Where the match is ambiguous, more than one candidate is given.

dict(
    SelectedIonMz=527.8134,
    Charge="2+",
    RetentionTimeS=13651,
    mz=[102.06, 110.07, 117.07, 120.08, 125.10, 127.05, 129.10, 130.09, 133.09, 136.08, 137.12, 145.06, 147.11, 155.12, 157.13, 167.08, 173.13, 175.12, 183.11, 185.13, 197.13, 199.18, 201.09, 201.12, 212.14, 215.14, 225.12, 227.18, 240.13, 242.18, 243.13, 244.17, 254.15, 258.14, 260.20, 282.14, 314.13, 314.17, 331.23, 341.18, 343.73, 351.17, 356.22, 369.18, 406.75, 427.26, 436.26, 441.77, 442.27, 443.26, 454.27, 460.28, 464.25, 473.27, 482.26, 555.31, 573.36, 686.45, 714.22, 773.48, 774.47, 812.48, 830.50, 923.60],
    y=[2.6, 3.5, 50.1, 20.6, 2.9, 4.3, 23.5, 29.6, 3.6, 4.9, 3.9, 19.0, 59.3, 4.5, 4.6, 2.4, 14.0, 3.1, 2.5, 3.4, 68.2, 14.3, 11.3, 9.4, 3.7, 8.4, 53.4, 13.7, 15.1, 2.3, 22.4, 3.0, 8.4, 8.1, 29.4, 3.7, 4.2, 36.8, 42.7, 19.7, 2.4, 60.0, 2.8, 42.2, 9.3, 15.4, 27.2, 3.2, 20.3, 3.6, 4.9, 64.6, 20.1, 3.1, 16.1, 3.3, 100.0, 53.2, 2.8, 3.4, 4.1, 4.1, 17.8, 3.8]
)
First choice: (pyro)-QLGSLIEALK
ID confidence: firm, 99%
Elemental formula: C48H83N11O15
Error: +5.0 ppm
Intensity explained: 90%
From protein: E3 ubiquitin-protein ligase TRIM38 (TRIM38, O00635)
Protein positions: 76-85
Species: Homo sapiens
Measured neutral mass: 1053.612 Da
Order taken from the database: Q1-L2
Annotated peaks:
mz,ion
147.11,y1
260.20,y2
331.23,y3
460.28,y4
573.36,y5
686.45,y6
343.73,y6^2
773.48,y7
830.50,y8
225.12,b2
282.14,b3
369.18,b4
482.26,b5
129.10,y1-H2O
130.09,y1-NH3
242.18,y2-H2O
442.27,y4-H2O
812.48,y8-H2O
406.75,y8-H2O^2
351.17,b4-H2O
464.25,b5-H2O
197.13,a2
254.15,a3
341.18,a4
454.27,a5
117.07,internal GS-CO
127.05,internal GS-H2O
145.06,internal GS
157.13,internal AL-CO
173.13,internal SL-CO
183.11,internal SL-H2O
185.13,internal AL
199.18,internal LI-CO
201.09,internal EA
201.12,internal SL
215.14,internal IE-CO
227.18,internal LI
240.13,internal LGS-H2O
243.13,internal IE
258.14,internal LGS
314.17,internal IEA
356.22,internal LIE
427.26,internal LIEA
102.06,imm E

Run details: Species sampled: Homo sapiens. Proteins were subjected to digestion with trypsin. The experiment used HCD for fragmentation.